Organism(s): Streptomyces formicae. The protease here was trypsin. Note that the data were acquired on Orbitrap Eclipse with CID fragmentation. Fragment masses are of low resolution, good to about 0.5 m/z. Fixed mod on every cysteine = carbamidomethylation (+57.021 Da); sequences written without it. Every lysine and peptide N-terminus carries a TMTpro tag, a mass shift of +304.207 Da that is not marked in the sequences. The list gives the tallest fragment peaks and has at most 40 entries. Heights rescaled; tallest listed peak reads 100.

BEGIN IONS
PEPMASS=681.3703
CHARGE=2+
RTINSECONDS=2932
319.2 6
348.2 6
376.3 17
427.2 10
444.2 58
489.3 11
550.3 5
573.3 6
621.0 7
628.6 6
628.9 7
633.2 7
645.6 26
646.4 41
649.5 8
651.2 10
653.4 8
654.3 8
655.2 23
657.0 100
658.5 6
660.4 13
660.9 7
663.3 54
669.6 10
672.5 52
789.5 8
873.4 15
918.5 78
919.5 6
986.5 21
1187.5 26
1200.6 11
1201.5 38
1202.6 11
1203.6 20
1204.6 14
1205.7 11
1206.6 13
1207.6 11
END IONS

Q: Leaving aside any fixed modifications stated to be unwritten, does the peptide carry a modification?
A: No, none.

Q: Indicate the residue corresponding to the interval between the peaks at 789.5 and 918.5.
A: Observed 129.0, residue mass 129.0, matched to glutamate (E).

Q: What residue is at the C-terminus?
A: R = arginine.

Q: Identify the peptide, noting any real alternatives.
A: ALGGSVEPGDR
Confidence: confident, 99%

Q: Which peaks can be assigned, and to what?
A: 444.2 = y4 | 573.3 = y5 | 873.4 = y9 | 986.5 = y10 | 376.3 = b1 | 489.3 = b2 | 789.5 = b6 | 918.5 = b7 | 1187.5 = b10 | 427.2 = y4-NH3 | 654.3 = y6-H2O | 348.2 = a1 | 672.5 = precursor-H2O^2 | 919.5 = b7 13C

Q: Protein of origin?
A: Starvation sensing protein RspB (KY5_0710, A0A291Q2J5), residues 71 to 81.